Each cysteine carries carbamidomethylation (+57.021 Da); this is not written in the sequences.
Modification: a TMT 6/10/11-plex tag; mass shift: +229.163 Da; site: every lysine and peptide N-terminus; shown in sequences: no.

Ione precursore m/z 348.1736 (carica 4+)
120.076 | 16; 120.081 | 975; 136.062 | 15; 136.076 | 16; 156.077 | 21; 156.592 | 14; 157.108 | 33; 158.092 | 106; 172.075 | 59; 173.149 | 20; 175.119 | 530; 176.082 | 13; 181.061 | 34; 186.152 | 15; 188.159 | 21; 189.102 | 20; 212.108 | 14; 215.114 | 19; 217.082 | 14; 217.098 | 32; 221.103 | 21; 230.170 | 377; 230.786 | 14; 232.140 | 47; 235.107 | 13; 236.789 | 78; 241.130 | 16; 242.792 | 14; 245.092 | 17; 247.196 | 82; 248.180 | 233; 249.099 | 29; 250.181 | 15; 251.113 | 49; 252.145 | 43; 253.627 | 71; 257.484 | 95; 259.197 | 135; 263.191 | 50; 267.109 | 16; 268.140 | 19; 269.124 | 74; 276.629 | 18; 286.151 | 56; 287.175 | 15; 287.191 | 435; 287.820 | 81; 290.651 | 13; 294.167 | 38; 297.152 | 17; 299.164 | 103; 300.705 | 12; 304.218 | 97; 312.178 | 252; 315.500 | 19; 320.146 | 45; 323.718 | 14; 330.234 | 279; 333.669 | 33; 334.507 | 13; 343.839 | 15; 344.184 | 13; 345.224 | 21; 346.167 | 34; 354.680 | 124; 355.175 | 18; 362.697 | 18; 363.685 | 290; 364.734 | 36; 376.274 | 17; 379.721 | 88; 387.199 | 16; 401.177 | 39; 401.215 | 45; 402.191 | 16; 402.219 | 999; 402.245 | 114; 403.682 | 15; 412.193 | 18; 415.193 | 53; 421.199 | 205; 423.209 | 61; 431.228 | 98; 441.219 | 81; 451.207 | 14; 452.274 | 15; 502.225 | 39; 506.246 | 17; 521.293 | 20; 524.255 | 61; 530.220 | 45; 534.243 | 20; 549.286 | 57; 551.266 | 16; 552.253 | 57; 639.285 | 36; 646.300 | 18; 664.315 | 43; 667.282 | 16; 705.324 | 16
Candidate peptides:
  GDFDEREHR (very strong)
Modified residues: only the fixed ones
Molecular formula: C55[13C]4H89N18[15N]O20
Calculated monoisotopic mass: 1388.6636 Da
Precursor error: +1.2 ppm
Intensity explained: 66%
Backbone bonds with an ion: 8 of 8
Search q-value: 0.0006
Observed mass: 1388.665 Da
Order taken from the database: none
Identified fragments:
b2 402.219
imm(F) 120.081
y1 175.119
b1 287.191
whole tag 230.170
y5²⁺ 363.685
y2 312.178
y6²⁺ 421.199
a1 259.197
y5-H2O²⁺ 354.680
y1-NH3 158.092
y4²⁺ 299.164
y3 441.219
y3-H2O 423.209
b3 549.286
int EREH 552.253
int ER 286.151
int ERE 415.193
int DERE 530.220
b4 664.315
int DER 401.177
y2-H2O 294.167
y1-H2O 157.108
int EH-H2O 249.099
a3 521.293
int ER-H2O 268.140
y6-H2O²⁺ 412.193
y5-NH3²⁺ 355.175
b4-H2O 646.300
int EH 267.109
y2²⁺ 156.592
y5³⁺ 242.792
y3-H2O²⁺ 212.108
y4-NH3²⁺ 290.651

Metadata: The sample material stems from Homo sapiens. Sample conditions: material: lung tissue; clinical group: never-smoker lung adenocarcinoma without EGFR or ALK alteration; extract: tryptic peptides, high-pH reversed-phase fraction, global proteome; fraction: 23. Protease used: trypsin. Spectra from Q Exactive, fragmentation method HCD.